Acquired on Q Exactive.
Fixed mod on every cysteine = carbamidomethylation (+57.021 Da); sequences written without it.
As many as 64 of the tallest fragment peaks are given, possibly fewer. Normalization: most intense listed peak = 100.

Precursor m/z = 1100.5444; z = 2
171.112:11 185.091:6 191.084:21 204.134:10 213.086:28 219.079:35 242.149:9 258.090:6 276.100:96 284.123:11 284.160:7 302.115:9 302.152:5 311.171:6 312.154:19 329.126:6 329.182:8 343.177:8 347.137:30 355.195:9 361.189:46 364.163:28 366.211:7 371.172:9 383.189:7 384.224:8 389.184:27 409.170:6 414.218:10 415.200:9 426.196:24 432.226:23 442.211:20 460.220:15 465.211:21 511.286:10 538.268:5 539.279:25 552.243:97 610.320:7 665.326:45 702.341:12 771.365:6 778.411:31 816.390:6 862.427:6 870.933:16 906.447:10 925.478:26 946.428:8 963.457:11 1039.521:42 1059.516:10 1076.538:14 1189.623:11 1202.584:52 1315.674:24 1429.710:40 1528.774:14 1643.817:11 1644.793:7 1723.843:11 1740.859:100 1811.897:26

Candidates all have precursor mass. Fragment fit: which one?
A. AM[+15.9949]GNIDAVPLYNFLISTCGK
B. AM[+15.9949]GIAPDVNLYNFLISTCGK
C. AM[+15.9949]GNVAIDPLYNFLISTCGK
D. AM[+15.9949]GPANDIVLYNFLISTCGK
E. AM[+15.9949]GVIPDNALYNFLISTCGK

AM[+15.9949]GIAPDVNLYNFLISTCGK (B). Matched ions (b and y): 12 for A, 22 for B, 12 for C, 12 for D and 12 for E.

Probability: 0.99
Explained peaks:
- int. GI, 171.11
- int. PD-CO, 185.09
- a2, 191.08
- y2, 204.13
- int. PD, 213.09
- b2, 219.08
- int. GIA, 242.15
- b3-H2O, 258.09
- b3, 276.10
- int. APD, 284.12
- int. PDV, 312.15
- y3-NH3, 347.14
- a4, 361.19
- y3, 364.16
- b4-H2O, 371.17
- int. APDV, 383.19
- b4, 389.18
- int. PDVN, 426.20
- a5, 432.23
- b5-H2O, 442.21
- b5, 460.22
- y4, 465.21
- int. LYNF, 538.27
- int. PDVNL, 539.28
- y5, 552.24
- y6, 665.33
- int. PDVNLY, 702.34
- b8, 771.37
- y7, 778.41
- y15-NH3++, 862.43
- y15++, 870.93
- y16++, 906.45
- y8, 925.48
- y9, 1039.52
- y10, 1202.58
- y11, 1315.67
- y12, 1429.71
- y13, 1528.77
- y14, 1643.82
- y15-NH3, 1723.84
- y15, 1740.86
- y16, 1811.90